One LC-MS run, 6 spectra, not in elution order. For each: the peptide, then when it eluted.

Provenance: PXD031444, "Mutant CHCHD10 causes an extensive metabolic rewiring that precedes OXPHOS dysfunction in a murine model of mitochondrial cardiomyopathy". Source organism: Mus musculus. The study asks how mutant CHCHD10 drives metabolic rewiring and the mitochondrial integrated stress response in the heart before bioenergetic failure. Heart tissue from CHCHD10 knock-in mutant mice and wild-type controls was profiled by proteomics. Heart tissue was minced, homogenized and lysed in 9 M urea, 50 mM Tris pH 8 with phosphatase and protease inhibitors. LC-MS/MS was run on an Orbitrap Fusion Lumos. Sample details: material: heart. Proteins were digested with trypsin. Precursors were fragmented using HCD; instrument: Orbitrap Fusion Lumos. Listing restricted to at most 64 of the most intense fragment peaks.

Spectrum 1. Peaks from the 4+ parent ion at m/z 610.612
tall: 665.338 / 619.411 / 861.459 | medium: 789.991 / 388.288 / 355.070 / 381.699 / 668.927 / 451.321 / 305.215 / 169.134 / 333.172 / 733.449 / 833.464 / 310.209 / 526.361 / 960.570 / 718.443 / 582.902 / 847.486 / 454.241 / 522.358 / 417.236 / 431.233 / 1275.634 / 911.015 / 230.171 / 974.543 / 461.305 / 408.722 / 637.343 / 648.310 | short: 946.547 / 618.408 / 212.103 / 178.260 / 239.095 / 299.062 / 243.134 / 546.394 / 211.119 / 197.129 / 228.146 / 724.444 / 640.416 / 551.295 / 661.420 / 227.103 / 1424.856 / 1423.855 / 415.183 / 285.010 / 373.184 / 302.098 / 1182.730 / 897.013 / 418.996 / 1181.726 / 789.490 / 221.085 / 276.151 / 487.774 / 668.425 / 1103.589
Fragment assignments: 451.321 = y1 +K[TMTpro], 522.358 = y2 +A, 619.411 = y3 +P, 310.209 = y3²⁺, 526.361 = y4²⁺ +K[TMTpro], 582.902 = y5²⁺ +L, 640.416 = y6²⁺ +D, 668.927 = y7²⁺ +G, 733.449 = y8²⁺ +E, 789.991 = y9²⁺ +I, 228.146 = b2 +AR, 454.241 = b4 +PE, 551.295 = b5 +P, 276.151 = b5²⁺, 665.338 = b6 +N, 333.172 = b6²⁺, 381.699 = b7²⁺ +P, 861.459 = b8 +V, 431.233 = b8²⁺, 974.543 = b9 +I, 487.774 = b9²⁺, 1103.589 = b10 +E, 1275.634 = b12 +GD, 911.015 = b14²⁺ +LK[TMTpro], 724.444 = y8-H2O²⁺, 211.119 = b2-NH3, 648.310 = b6-NH3, 373.184 = b7-NH3²⁺, 637.343 = a6, 833.464 = a8, 946.547 = a9, 169.134 = internal PV-CO, 197.129 = internal PV, 212.103 = internal PN, 227.103 = internal PE, 243.134 = internal IE, 302.098 = internal EGD, 415.183 = internal IEGD, 546.394 = internal LK[TMTpro], 661.420 = internal DLK[TMTpro], 718.443 = internal GDLK[TMTpro], 305.215 = cleaved tag
Ranked matches: {"ARPEPNPVIEGDLK[TMTpro]PAK[TMTpro]": "confident"}
Retention time: 42.9 min

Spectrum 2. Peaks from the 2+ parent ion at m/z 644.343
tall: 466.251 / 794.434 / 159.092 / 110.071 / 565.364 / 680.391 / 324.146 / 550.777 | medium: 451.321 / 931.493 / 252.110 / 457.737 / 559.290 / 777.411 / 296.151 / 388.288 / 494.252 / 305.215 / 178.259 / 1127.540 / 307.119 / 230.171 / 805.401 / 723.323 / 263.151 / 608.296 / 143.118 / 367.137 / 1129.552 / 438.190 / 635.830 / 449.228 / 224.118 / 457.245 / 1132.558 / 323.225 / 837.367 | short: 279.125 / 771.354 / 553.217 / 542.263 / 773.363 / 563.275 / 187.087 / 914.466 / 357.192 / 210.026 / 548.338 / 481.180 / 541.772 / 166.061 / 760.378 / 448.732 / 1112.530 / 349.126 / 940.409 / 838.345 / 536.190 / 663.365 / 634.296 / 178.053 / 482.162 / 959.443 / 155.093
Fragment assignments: 451.321 = y1 +K[TMTpro], 565.364 = y2 +N, 680.391 = y3 +D, 794.434 = y4 +N, 931.493 = y5 +H, 466.251 = y5²⁺, 559.290 = y6²⁺ +W, 357.192 = b3 +GIW, 494.252 = b4 +H, 608.296 = b5 +N, 723.323 = b6 +D, 837.367 = b7 +N, 548.338 = y2-NH3, 663.365 = y3-NH3, 777.411 = y4-NH3, 914.466 = y5-NH3, 457.245 = y5-H2O²⁺, 457.737 = y5-NH3²⁺, 550.777 = y6-NH3²⁺, 143.118 = a2, 635.830 = precursor-NH3²⁺, 252.110 = internal HN, 296.151 = internal WH-CO, 324.146 = internal WH, 367.137 = internal HND, 438.190 = internal WHN, 481.180 = internal HNDN, 553.217 = internal WHND, 110.071 = immonium H, 159.092 = immonium W, 305.215 = cleaved tag
Ranked matches: {"GIWHNDNK[TMTpro]": "confident"}
Retention time: 18.6 min

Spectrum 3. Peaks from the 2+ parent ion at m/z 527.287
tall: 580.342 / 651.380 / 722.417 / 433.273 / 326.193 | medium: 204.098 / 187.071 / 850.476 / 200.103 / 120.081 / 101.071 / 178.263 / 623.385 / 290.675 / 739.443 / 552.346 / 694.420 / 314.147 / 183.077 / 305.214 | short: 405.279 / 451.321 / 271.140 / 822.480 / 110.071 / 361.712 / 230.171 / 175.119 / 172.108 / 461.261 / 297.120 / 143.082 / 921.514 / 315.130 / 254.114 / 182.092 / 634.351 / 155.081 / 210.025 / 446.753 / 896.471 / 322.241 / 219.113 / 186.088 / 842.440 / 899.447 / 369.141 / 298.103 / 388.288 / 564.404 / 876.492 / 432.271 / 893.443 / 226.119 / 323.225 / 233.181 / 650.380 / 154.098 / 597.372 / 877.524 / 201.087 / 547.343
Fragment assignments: 204.098 = y2 +AN, 433.273 = b1 +[TMTpro]-Q, 580.342 = b2 +F, 651.380 = b3 +A, 722.417 = b4 +A, 850.476 = b5 +Q, 921.514 = b6 +A, 186.088 = y2-H2O, 187.071 = y2-NH3, 314.147 = y3-H2O, 315.130 = y3-NH3, 634.351 = b3-NH3, 405.279 = a1, 552.346 = a2, 623.385 = a3, 694.420 = a4, 822.480 = a5, 143.082 = internal AA, 172.108 = internal AQ-CO, 200.103 = internal AQ, 219.113 = internal FA, 271.140 = internal AAQ, 101.071 = immonium Q, 120.081 = immonium F, 305.214 = cleaved tag
Ranked matches: {"[TMTpro]-QFAAQAN": "confident"}
Retention time: 24.8 min

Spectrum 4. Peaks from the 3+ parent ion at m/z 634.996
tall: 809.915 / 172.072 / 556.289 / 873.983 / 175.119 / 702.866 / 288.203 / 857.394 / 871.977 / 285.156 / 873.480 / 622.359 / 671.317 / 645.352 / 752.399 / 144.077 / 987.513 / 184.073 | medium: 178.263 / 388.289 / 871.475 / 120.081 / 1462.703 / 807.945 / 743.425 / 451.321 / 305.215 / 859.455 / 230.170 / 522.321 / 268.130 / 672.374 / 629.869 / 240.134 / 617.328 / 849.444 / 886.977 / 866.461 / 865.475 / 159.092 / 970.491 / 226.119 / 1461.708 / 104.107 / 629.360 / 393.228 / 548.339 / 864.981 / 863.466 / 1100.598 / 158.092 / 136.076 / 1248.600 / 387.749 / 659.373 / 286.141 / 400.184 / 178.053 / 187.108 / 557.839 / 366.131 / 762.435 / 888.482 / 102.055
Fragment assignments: 175.119 = y1 +R, 393.228 = y3 +FA, 556.289 = y4 +Y, 671.317 = y5 +D, 857.394 = y6 +W, 645.352 = y7²⁺ +K[TMTpro], 702.866 = y8²⁺ +D, 752.399 = y9²⁺ +V, 809.915 = y10²⁺ +D, 866.461 = y11²⁺ +I, 172.072 = b2 +NG, 285.156 = b3 +I, 400.184 = b4 +D, 158.092 = y1-NH3, 268.130 = b3-NH3, 144.077 = a2, 286.141 = internal GID, 548.339 = internal DK[TMTpro], 762.435 = internal DVDK[TMTpro], 849.444 = internal DK[TMTpro]WD, 120.081 = immonium F, 136.076 = immonium Y, 159.092 = immonium W, 305.215 = cleaved tag
Ranked matches: {"NGIDVDK[TMTpro]WDYFAR": "confident"}
Retention time: 69.4 min

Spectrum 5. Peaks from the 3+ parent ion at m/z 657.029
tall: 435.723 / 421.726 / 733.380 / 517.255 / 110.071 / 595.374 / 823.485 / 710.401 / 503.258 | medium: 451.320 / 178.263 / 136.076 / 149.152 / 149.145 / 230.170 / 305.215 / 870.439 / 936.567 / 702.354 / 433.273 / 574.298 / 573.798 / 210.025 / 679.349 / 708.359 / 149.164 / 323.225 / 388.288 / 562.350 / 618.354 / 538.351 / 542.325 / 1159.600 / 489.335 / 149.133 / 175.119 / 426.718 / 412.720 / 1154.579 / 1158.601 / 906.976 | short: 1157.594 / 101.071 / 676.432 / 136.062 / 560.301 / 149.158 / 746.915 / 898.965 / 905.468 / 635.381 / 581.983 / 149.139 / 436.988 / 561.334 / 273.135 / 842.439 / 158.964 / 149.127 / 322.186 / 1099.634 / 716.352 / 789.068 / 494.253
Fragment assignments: 451.320 = y1 +K[TMTpro], 538.351 = y2 +S, 595.374 = y3 +G, 710.401 = y4 +N[Deamidated], 823.485 = y5 +L, 936.567 = y6 +I, 1099.634 = y7 +Y, 433.273 = b1 +[TMTpro]-Q, 561.334 = b2 +Q, 618.354 = b3 +G, 733.380 = b4 +D, 870.439 = b5 +H, 435.723 = b5²⁺, 517.255 = b6²⁺ +Y, 573.798 = b7²⁺ +I, 426.718 = b5-H2O²⁺, 842.439 = a5, 101.071 = immonium Q, 110.071 = immonium H, 136.076 = immonium Y, 305.215 = cleaved tag, 574.298 = b7²⁺ M+1
Ranked matches: {"[TMTpro]-QQGDHYILN[Deamidated]GSK[TMTpro]": "confident"}
Retention time: 36.2 min

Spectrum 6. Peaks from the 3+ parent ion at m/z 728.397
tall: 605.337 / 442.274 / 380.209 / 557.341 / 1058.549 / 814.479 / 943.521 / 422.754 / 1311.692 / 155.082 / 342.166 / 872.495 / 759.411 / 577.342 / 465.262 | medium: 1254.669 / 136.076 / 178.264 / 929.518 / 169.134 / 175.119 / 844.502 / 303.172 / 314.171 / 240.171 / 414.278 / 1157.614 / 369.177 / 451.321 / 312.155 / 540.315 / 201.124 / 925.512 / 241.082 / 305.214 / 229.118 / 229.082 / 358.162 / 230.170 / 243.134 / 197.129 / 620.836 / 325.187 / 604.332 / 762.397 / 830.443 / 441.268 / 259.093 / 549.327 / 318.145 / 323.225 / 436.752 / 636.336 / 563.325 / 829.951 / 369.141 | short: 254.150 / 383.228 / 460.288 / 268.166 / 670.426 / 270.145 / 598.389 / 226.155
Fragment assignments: 175.119 = y1 +R, 460.288 = y4 +TAI, 557.341 = y5 +P, 670.426 = y6 +I, 814.479 = y8 +SG, 943.521 = y9 +E, 1058.549 = y10 +D, 1157.614 = y11 +V, 1254.669 = y12 +P, 1311.692 = y13 +G, 442.274 = b1 +[TMTpro]-H, 605.337 = b2 +Y, 303.172 = b2²⁺, 759.411 = b4 +PG, 380.209 = b4²⁺, 872.495 = b5 +I, 436.752 = b5²⁺, 929.518 = b6 +G, 465.262 = b6²⁺, 563.325 = b8²⁺ +PV, 620.836 = b9²⁺ +D, 540.315 = y5-NH3, 925.512 = y9-H2O, 414.278 = a1, 577.342 = a2, 844.502 = a5, 155.082 = internal PG, 169.134 = internal PV-CO, 197.129 = internal PV, 254.150 = internal GPV, 268.166 = internal PGI, 270.145 = internal PTA, 312.155 = internal PVD, 318.145 = internal YPG, 325.187 = internal PGIG, 369.177 = internal GPVD, 383.228 = internal IPTA, 136.076 = immonium Y, 305.214 = cleaved tag
Ranked matches: {"[TMTpro]-HYPGIGPVDESGIPTAIR": "confident"}
Retention time: 59.5 min